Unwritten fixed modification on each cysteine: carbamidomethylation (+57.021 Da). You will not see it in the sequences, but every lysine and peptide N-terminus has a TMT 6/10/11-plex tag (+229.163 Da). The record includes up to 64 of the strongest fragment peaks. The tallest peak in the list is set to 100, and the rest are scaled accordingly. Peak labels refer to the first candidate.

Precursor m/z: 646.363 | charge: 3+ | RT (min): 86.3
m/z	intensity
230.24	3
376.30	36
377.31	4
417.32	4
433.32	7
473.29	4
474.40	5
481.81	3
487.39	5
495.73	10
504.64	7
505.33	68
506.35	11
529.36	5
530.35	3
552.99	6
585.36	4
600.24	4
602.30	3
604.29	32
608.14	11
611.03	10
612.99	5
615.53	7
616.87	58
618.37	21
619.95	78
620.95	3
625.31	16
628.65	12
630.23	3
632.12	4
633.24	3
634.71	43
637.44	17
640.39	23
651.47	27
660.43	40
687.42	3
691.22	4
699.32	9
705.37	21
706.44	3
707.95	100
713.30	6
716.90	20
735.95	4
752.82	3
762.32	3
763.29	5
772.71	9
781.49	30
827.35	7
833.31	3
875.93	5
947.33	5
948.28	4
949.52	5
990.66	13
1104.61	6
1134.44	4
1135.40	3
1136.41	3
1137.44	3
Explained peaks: 376.30 [y1 +K], 505.33 [y2 +E], 618.37 [y3 +L], 705.37 [y4 +S], 417.32 [y5++ +Q], 474.40 [y6++ +N], 612.99 [y8++ +NY], 585.36 [b3 +EIL], 990.66 [b6 +QNY], 495.73 [b6++], 1104.61 [b7 +N], 552.99 [b7++], 616.87 [b8++ +Q], 660.43 [b9++ +S], 716.90 [b10++ +L], 687.42 [y4-H2O], 651.47 [b9-H2O++], 707.95 [b10-H2O++], 772.71 [b11-H2O++], 640.39 [prec-H2O+++], 377.31 [y1 M+1], 506.35 [y2 M+1], 706.44 [y4 M+1]
Potential peptides: {"EILQNYNQSLEK": "high, 99%"}
Monoisotopic mass: 1936.0671 Da
Intensity explained: 56%
Backbone bonds with an ion: 8 of 11
Source protein: Superkiller complex protein 3 (Skic3, F8VPK0)
Position in protein: 1314-1325
Species: Mus musculus
Residues whose order the peaks leave open: E1-L3, N5-Y6

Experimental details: Sampled organism(s): Mus musculus. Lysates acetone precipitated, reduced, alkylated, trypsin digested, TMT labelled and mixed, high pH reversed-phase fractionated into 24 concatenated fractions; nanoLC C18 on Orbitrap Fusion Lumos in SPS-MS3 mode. Digested with trypsin. MS/MS fragmentation: CID. Fragment m/z values are accurate only to about 0.5.